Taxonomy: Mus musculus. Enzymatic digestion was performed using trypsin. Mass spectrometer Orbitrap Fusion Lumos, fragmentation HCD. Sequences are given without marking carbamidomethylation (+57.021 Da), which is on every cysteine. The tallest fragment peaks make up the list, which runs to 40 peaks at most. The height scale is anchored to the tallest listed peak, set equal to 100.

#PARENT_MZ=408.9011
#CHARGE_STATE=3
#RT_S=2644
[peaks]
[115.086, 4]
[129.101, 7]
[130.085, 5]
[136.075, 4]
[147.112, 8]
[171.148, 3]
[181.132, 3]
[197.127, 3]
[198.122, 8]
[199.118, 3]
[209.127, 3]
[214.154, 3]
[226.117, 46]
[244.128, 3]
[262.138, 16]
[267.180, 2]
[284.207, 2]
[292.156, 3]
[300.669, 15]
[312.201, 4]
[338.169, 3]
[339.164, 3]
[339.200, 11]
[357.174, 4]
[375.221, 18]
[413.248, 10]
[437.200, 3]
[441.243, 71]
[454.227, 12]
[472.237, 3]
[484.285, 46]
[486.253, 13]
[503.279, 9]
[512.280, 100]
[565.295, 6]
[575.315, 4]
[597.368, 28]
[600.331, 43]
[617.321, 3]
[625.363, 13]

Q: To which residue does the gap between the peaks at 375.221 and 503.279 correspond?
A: A difference of 128.058 is observed; it matches glutamine (Q), residue mass 128.059.

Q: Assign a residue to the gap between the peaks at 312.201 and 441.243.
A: A difference of 129.042 is observed; it matches glutamate (E), residue mass 129.043.

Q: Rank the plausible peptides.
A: [+42.0106]-RIEAIPQIDK
Estimated probability: 85%
Alternatives: none of these, 15%

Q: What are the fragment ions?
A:
- y1+, 147.112
- y2+, 262.138
- y3+, 375.221
- y4+, 503.279
- y5+, 600.331
- y5++, 300.669
- b1+, 199.118
- b2+, 312.201
- b3+, 441.243
- b4+, 512.280
- b5+, 625.363
- y1-H2O+, 129.101
- y1-NH3+, 130.085
- y2-H2O+, 244.128
- y4-NH3+, 486.253
- y5-NH3++, 292.156
- a2+, 284.207
- a3+, 413.248
- a4+, 484.285
- a5+, 597.368
- internal PQ-CO, 198.122
- internal PQ, 226.117
- internal IPQ, 339.200
- internal QID, 357.174
- internal PQID, 454.227

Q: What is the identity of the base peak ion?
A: m/z 512.280, ion b4+, the first 4 residues (RIEA), charge 1+.